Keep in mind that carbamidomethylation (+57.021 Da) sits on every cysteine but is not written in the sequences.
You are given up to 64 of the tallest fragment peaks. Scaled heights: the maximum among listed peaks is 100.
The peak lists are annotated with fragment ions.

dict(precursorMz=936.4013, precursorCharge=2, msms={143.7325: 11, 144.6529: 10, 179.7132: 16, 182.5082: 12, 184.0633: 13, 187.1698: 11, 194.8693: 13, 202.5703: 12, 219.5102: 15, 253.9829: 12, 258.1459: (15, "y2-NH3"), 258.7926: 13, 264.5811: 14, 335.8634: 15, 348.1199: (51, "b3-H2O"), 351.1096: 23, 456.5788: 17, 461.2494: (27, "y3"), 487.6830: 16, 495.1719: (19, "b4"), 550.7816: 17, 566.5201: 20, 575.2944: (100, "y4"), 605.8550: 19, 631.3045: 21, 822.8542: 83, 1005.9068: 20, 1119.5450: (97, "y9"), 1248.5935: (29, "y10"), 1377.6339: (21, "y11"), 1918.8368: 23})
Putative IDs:
* DSYEEESTDQINWQK (90%)
Modifications: none
Molecular formula: C79H114N20O33
Precursor mass error: +1.2 ppm
Bonds covered: 5 of 14
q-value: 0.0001
Protein match: Exonuclease 3'-5' domain-containing protein 2 (Exd2, Q8VEG4)
Taxon: Mus musculus

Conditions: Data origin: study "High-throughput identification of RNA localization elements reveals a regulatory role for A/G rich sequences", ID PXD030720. The biological source of the sample is Mus musculus. Sample details: material: RNA pull-down eluate from differentiated neuronal cell lysate; extract: desthiobiotinylated RNA affinity purification. Protease used: trypsin. Instrument = Q Exactive HF. Peaks come from MaxQuant's processed lists, in which most multiply charged fragments are given as 1+.